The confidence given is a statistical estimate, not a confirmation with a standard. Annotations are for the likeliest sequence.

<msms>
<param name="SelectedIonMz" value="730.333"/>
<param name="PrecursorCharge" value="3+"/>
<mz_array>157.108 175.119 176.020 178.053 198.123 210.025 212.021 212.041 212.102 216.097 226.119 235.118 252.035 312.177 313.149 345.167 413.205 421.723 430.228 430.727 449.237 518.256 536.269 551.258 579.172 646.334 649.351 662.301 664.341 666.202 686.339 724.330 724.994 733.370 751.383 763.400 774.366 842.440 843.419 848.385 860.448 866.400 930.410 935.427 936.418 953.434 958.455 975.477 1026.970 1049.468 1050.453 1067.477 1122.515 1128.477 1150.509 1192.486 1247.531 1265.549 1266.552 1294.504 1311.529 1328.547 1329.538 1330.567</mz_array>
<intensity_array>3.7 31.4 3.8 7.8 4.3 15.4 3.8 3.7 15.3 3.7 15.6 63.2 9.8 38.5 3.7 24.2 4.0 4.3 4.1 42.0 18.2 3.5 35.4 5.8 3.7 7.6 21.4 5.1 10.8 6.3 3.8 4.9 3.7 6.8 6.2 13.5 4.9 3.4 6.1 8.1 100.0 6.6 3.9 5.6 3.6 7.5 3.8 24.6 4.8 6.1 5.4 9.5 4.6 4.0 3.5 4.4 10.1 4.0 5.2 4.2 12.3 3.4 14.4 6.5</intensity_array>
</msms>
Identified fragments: {"175.12": "y1", "312.18": "y2", "449.24": "y3", "536.27": "y4", "649.35": "y5", "763.40": "y6", "860.45": "y7", "430.73": "y7++", "975.48": "y8", "1122.52": "y9", "662.30": "y11++", "235.12": "b2", "551.26": "b5", "664.34": "b6", "866.40": "b8", "953.43": "b9", "1067.48": "b10", "1329.54": "b12", "157.11": "y1-H2O", "518.26": "y4-H2O", "842.44": "y7-H2O", "843.42": "y7-NH3", "421.72": "y7-H2O++", "958.46": "y8-NH3", "345.17": "b3-H2O", "646.33": "b6-H2O", "733.37": "b7-H2O", "848.39": "b8-H2O", "935.43": "b9-H2O", "1049.47": "b10-H2O", "1050.45": "b10-NH3", "1150.51": "b11-CH4SO", "1311.53": "b12-H2O", "930.41": "b17-H2O++", "724.33": "prec-H2O+++", "198.12": "int. PQ-CO", "212.10": "int. PN", "216.10": "int. QS", "226.12": "int. PQ", "313.15": "int. PQS", "430.23": "int. QSTL", "686.34": "int. PNLSHH"}
Best hit: HPQSTLSN(+0.98)SNM(+15.99)DPNLSHHR
Match probability: 99%
Also possible: none close
Modified residues: deamidation on N8 and oxidation on M11 | Formula: C88H137N31O33S | Calculated monoisotopic mass: 2187.9716 Da | Share of listed intensity explained: 83% | Bonds covered: 14 of 18 | Measured neutral mass: 2187.977 Da | Order not fixed by the main ion series: H1-P2, Q3-T5, S7-N8

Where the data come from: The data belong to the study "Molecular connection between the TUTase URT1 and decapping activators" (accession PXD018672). The sample originates from Arabidopsis thaliana. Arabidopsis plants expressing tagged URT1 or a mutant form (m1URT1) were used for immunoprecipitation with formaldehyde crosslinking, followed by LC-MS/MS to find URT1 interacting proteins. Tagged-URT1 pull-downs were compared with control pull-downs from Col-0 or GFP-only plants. Proteolytic enzyme: trypsin.